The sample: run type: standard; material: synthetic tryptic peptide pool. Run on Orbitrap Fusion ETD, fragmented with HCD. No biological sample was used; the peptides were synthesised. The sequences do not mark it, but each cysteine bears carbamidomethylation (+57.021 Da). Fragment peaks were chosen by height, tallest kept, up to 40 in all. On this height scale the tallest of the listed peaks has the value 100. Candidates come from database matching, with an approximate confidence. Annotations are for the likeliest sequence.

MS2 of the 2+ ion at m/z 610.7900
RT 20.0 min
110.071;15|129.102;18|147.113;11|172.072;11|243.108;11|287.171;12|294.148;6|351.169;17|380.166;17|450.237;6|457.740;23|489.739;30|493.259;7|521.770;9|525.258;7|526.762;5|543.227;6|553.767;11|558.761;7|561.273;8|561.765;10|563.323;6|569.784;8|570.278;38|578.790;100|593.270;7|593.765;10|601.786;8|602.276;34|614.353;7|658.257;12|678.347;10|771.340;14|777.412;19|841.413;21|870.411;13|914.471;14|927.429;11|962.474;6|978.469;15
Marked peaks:
ion	m/z
y1 +K	147.113
y2 +M(ox)	294.148
y3 +G	351.169
y4 +V	450.237
y5 +I	563.323
y6 +D	678.347
y7 +Y	841.413
y8 +H	978.469
y8++	489.739
y9++ +A	525.258
y10++ +G	553.767
b2 +NG	172.072
b3 +A	243.108
b4 +H	380.166
b5 +Y	543.227
b6 +D	658.257
b7 +I	771.340
b8 +V	870.411
b9 +G	927.429
y1-H2O	129.102
y3-CH4SO	287.171
y6-CH4SO	614.353
y7-CH4SO	777.412
y8-CH4SO	914.471
y8-CH4SO++	457.740
y9-CH4SO++	493.259
y10-CH4SO++	521.770
p-CH4SO++	578.790
p-H2O++	601.786
p-NH3++	602.276
immonium H	110.071
Sequence: NGAHYDIVGM(ox)K [0.99]
Mods: oxidation on M10
Molecular formula: C52H81N15O17S
Calculated monoisotopic mass: 1219.5656 Da
Error: -0.1 ppm
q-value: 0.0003